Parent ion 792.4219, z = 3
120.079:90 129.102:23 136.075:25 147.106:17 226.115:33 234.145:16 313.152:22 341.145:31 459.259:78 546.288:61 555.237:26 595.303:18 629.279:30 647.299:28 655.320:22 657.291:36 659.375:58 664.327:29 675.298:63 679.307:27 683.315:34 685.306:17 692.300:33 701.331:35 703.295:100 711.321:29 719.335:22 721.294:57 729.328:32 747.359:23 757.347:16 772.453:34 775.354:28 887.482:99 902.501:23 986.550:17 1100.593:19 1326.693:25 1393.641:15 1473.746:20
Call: unknown
Observed mass: 2374.244 Da

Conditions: Peptides were produced with trypsin as the protease.